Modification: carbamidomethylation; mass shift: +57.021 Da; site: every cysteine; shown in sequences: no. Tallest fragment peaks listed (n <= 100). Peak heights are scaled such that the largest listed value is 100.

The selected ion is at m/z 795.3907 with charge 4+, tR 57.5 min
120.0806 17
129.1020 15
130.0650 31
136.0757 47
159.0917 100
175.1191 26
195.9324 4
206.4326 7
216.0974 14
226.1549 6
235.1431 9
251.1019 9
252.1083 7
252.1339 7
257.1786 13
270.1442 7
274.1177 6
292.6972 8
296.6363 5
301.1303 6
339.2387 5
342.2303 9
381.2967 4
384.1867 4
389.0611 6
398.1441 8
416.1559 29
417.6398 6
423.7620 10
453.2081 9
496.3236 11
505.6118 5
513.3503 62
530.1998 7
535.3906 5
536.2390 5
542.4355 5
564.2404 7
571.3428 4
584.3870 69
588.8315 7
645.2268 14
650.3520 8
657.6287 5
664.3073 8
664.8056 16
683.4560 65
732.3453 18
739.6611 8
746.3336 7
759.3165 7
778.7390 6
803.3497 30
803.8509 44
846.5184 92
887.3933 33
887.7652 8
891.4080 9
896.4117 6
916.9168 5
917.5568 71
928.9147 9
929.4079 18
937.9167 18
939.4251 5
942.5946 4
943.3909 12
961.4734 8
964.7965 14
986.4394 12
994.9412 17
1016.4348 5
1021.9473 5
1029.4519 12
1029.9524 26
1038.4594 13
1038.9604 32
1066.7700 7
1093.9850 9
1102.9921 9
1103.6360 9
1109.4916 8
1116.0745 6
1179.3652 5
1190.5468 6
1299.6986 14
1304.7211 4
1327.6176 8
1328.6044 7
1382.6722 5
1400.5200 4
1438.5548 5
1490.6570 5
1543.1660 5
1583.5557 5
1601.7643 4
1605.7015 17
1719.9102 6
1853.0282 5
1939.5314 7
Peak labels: 175.1191: y1, 513.3503: y4, 257.1786: y4^2, 584.3870: y5, 292.6972: y5^2, 683.4560: y6, 342.2303: y6^2, 846.5184: y7, 423.7620: y7^2, 917.5568: y8, 1103.6360: y9, 1304.7211: y11, 416.1559: b3, 530.1998: b4, 645.2268: b5, 943.3909: b8, 664.3073: b11^2, 1490.6570: b12, 1605.7015: b13, 803.3497: b13^2, 887.3933: b15^2, 937.9167: b16^2, 994.9412: b17^2, 1038.4594: b18^2, 496.3236: y4-NH3, 398.1441: b3-H2O, 928.9147: b16-H2O^2, 929.4079: b16-NH3^2, 1029.4519: b18-H2O^2, 251.1019: a2, 216.0974: int(TN), 252.1083: int(HN), 252.1339: int(PAT-H2O), 270.1442: int(PAT), 274.1177: int(SW), 301.1303: int(YH), 339.2387: int(PLK), 384.1867: int(PATN), 564.2404: int(ERYD), 136.0757: imm Y, 159.0917: imm W, 803.8509: b13^2 iso1, 1029.9524: b18-H2O^2 iso1, 1038.9604: b18^2 iso1
Likeliest peptide: DYHNDLNAVERYDPATNSWAYVAPLKR
Confidence in the match: 0.99
Modifications: none
Intensity explained: 70%
Neutral mass: 3177.534 Da
Residues the ladder does not order: D1-H3, L6-A8, V9-R11, P14-A15, P24-K26

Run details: This one is from Homo sapiens. Cleavage enzyme: trypsin. Fragmentation | HCD.